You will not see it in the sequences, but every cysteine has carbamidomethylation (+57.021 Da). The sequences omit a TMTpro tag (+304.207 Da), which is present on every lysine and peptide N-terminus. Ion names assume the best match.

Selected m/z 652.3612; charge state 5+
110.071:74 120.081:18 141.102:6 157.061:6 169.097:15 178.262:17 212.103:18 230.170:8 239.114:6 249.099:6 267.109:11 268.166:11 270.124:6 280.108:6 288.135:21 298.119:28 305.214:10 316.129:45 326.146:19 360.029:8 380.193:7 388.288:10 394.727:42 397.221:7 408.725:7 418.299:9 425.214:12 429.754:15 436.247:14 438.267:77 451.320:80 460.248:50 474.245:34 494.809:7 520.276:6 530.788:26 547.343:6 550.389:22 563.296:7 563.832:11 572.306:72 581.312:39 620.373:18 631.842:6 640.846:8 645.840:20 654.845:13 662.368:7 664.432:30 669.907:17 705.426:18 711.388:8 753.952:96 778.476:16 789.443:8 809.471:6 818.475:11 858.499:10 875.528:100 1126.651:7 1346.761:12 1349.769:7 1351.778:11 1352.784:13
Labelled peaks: y6 (1126.65), y6²⁺ (563.83), y7²⁺ +L (620.37), y8²⁺ +V (669.91), y9²⁺ +A (705.43), y10²⁺ +P (753.95), y11²⁺ +E (818.48), b1 +I (418.30), b2 +E (547.34), b3 +D (662.37), y11-H2O²⁺ (809.47), int PAV (268.17), int LHE (380.19), Imm-H (110.07), Imm-F (120.08), intact tag (305.21)
First choice: IEDM(ox)AMLTFLHEPAVLYNLKER 0.60; IEDMAM(ox)LTFLHEPAVLYNLKER 0.25
Localization is not certain.

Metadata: The sample originates from Mus musculus. Recorded for this sample: material: heart. The peptides come from proteins digested with trypsin. Mass spectrometer: Orbitrap Fusion Lumos. Fragmentation method: HCD.